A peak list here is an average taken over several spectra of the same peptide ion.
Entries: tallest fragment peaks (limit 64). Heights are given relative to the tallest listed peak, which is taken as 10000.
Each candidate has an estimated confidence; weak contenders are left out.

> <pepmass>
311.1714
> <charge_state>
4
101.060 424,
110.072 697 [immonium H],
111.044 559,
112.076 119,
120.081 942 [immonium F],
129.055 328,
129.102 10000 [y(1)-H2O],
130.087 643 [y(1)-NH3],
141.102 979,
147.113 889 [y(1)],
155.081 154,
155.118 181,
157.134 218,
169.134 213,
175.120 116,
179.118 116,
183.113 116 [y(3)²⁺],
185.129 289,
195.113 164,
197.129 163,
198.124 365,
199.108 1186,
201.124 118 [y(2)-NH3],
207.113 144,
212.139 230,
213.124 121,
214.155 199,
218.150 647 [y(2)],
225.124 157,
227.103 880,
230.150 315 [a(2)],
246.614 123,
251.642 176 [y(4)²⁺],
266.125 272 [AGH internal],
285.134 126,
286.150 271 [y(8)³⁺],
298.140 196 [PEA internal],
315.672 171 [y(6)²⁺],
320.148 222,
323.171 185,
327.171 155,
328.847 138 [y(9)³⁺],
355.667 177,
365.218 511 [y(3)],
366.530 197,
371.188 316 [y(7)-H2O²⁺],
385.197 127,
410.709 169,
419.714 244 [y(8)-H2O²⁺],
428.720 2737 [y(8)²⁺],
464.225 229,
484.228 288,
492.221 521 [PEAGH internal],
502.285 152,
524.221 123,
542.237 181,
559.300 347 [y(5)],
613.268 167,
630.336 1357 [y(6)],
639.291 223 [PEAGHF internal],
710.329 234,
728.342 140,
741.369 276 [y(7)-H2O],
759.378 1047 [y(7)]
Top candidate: VT[+57.0215]KPEAGHFAK [0.99]
Elemental formula: C56H88N16O16 | Calculated mass: 1240.6564 Da | Share of listed intensity explained: 69% | Cleavages seen: 9 of 10

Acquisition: Sampled organism(s): Escherichia coli. Precursors were fragmented using HCD.